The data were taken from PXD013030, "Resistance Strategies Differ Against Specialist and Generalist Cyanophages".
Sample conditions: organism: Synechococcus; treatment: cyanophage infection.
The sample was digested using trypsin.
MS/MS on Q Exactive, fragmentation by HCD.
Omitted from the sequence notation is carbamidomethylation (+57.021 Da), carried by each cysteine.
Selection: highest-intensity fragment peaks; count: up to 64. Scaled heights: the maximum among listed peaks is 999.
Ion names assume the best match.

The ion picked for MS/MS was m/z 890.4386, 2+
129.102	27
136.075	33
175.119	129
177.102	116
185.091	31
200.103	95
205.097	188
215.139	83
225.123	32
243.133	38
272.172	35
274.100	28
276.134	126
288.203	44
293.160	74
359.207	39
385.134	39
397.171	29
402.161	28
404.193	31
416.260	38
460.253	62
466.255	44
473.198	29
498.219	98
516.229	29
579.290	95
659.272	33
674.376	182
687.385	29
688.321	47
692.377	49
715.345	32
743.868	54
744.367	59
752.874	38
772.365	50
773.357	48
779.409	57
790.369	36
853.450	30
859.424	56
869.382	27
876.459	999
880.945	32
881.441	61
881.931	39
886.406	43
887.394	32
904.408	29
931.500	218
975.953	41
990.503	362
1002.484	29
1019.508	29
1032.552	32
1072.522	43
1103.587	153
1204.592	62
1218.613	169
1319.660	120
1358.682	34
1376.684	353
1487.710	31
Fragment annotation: 175.119 (y1); 288.203 (y2); 416.260 (y3); 579.290 (y4); 692.377 (y5); 779.409 (y6); 876.459 (y7); 990.503 (y8); 1103.587 (y9); 1218.613 (y10); 1319.660 (y11); 1376.684 (y12); 752.874 (y13 2+); 205.097 (b2); 276.134 (b3); 404.193 (b4); 790.369 (b8); 904.408 (b9); 1358.682 (y12-H2O); 1487.710 (y13-NH3); 743.868 (y13-H2O 2+); 744.367 (y13-NH3 2+); 659.272 (b7-H2O); 772.365 (b8-H2O); 886.406 (b9-H2O); 887.394 (b9-NH3); 177.102 (a2); 881.931 (parent-NH3 2+); 185.091 (int. PS); 200.103 (int. AQ); 402.161 (int. QGTD)
Call: GFAQGTDLNPSLM[Dioxidation]QIR
ID confidence: 90%
Alternatives: none close
Mods: dioxidation on M13; Error: +0.3 ppm; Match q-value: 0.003; Precursor neutral mass: 1778.863 Da